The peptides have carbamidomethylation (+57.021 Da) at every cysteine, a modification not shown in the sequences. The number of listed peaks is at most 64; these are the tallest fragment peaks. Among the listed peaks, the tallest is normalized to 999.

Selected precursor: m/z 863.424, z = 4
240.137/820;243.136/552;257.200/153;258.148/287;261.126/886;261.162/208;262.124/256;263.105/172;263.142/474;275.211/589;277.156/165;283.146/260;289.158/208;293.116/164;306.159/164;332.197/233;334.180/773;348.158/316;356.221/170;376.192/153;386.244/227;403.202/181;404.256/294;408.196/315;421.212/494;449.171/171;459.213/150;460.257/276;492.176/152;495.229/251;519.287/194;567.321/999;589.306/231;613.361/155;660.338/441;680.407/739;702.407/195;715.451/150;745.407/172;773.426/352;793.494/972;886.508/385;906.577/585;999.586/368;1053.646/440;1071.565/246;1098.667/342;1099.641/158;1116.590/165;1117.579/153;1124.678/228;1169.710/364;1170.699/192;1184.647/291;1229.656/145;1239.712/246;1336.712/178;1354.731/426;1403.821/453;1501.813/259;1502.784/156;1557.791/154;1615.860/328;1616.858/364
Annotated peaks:
y4+ 567.321
y6+ 793.494
b3+ 334.180
y5+ 680.407
y2+ 275.211
y7+ 906.577
b4+ 421.212
y8+ 1053.646
y11+ 1354.731
y13+ isotope 1616.858
y13+ 1615.860
SPY internal 348.158
PYF internal 408.196
y3+ 404.256
y12+ 1501.813
SPYF internal 495.229
y10+ 1239.712
y5-NH3++ 332.197
y9+ 1124.678
y3-H2O+ 386.244
LIYE internal 519.287
b4-H2O+ 403.202
FDDA internal 449.171
y2-H2O+ 257.200
NFDD internal 492.176
Proposed peptides:
1. GYLSPYFSTNKENM(ox)SVNFDDAFILIYEKK selected as M+1 - less likely, 25%
2. GYLSPYFSTNKEN(deam)M(ox)SVNFDDAFILIYEKK - less likely, 20%
3. GYLSPYFSTN(deam)KENM(ox)SVNFDDAFILIYEKK - less likely, 20%
4. GYLSPYFSTNKENM(ox)SVN(deam)FDDAFILIYEKK - less likely, 20%

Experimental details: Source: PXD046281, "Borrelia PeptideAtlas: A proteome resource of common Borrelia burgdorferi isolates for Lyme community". organism=Borreliella burgdorferi.